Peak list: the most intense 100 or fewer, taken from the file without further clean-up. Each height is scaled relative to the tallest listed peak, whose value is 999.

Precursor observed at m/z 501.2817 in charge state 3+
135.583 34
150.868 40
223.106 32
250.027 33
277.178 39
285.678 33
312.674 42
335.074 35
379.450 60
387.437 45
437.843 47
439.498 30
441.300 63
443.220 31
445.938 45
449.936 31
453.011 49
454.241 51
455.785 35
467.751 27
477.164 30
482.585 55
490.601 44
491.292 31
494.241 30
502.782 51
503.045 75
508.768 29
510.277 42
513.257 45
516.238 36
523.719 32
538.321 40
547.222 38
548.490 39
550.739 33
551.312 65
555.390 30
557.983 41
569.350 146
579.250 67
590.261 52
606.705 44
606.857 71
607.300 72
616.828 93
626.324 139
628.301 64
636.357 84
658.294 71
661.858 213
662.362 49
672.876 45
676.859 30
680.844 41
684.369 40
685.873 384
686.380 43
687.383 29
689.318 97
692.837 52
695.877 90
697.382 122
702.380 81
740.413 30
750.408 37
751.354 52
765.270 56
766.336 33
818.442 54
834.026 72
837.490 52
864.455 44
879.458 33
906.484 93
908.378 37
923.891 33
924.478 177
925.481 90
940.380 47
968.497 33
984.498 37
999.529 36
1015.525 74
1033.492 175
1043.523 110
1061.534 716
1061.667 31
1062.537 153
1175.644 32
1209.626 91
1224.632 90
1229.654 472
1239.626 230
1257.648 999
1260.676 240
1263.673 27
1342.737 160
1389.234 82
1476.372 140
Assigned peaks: 1257.648 b11+ | 1061.534 b9+ | 1229.654 a11+ | 685.873 b12++ | 1239.626 b11-H2O+ | 924.478 b8+ | 1062.537 b9+ 13C | 569.350 b5+ | 1043.523 b9-H2O+ | 906.484 b8-H2O+ | 925.481 b8+ 13C | 441.300 y4+ | 818.442 y7-H2O+ | 686.380 b12++ 13C | 676.859 b12-H2O++
Best candidate: ELRVAPEEHPVLL
Assignment confidence: 0.85
Mods: none; Formula: C68H112N18O20; Intensity explained: 43%; Bond coverage: 5 of 12; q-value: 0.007; Neutral mass: 1500.823 Da; Residues the ladder does not order: E1-A5, P6-E8, P10-V11

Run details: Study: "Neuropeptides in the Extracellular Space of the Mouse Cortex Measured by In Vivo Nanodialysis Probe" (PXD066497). This sample is of Mus musculus origin. Note that the peptides were measured with no protease digestion. Measured on timsTOF Pro.